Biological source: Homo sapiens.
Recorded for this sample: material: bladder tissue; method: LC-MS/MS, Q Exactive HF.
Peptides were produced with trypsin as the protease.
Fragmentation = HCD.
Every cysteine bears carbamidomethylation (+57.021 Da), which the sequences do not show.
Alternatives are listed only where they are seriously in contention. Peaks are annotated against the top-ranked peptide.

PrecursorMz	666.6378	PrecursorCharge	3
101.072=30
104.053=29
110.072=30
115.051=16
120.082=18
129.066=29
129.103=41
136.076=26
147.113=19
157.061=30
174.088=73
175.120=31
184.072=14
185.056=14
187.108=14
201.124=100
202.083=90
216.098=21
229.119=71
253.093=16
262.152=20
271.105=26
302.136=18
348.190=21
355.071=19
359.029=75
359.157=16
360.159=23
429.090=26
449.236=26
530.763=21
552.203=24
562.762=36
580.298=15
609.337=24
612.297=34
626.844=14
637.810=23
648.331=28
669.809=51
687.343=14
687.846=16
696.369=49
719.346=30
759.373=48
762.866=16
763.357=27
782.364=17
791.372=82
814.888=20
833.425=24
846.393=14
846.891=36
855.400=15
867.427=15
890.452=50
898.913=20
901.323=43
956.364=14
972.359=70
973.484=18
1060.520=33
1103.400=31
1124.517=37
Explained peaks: y1 +R at 175.120 | y2 +S at 262.152 | y5 +SFI at 609.337 | y6 +S at 696.369 | y7 +H at 833.425 | y8 +G at 890.452 | y10 +SM(+15.99) at 1124.517 | y10 2+ at 562.762 | y11 2+ +V at 612.297 | y12 2+ +D at 669.809 | y13 2+ +V at 719.346 | y14 2+ +S at 762.866 | y15 2+ +G at 791.372 | y16 2+ +Q at 855.400 | y17 2+ +S at 898.913 | b2 +NS at 202.083 | y9-CH4SO at 973.484 | y10-CH4SO at 1060.520 | y10-CH4SO 2+ at 530.763 | y11-CH4SO 2+ at 580.298 | y12-CH4SO 2+ at 637.810 | y13-CH4SO 2+ at 687.343 | y15-CH4SO 2+ at 759.373 | y15-H2O 2+ at 782.364 | y16-H2O 2+ at 846.393 | y16-NH3 2+ at 846.891 | b2-H2O at 184.072 | b2-NH3 at 185.056 | b3-H2O at 271.105 | a2 at 174.088 | int SV at 187.108 | int IS at 201.124 | int SQ at 216.098 | int SVD at 302.136 | int SFI at 348.190 | int GSVD at 359.157 | immonium Q at 101.072 | immonium M at 104.053 | immonium H at 110.072 | immonium F at 120.082 | y13-CH4SO 2+ isotope at 687.846
Proposed peptide: NSSQGSVDVSM(+15.99)GHSSFISR (confidence 99%)
Molecular formula: C80H128N26O32S; Calculated monoisotopic mass: 1996.8909 Da; Precursor error: +0.4 ppm; Share of listed intensity explained: 65%; Cleavages seen: 14 of 18; Neutral mass: 1996.892 Da; Residues whose order the peaks leave open: N1-S2, S10-M11, S15-I17